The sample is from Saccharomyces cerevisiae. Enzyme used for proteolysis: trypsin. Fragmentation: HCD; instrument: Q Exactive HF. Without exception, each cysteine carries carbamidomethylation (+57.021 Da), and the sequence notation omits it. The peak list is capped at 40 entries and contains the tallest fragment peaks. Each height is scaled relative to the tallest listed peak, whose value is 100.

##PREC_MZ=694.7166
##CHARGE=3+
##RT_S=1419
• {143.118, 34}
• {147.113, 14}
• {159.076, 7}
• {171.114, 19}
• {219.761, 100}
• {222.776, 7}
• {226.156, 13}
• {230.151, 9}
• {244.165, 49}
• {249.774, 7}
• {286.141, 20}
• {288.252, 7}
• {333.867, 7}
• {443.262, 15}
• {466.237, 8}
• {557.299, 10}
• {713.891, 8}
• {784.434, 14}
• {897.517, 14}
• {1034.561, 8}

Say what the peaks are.
147.113: y1 +K, 244.165: y2 +P, 443.262: y4 +QA, 557.299: y5 +N, 784.434: y7 +QV, 897.517: y8 +I, 171.114: b2 +GL, 286.141: b3 +D, 713.891: b13 2+, 226.156: y2-H2O, 143.118: a2, 230.151: int. TK

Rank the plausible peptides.
GLDATKLYVSHIQVNQAPK
Probability: 0.99

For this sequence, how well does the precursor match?
The calculated m/z is 694.7163, so the error is +0.5 ppm.

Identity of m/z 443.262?
m/z: 443.262 | Ion: y4 | Description: the last 4 residues (QAPK), charge 1+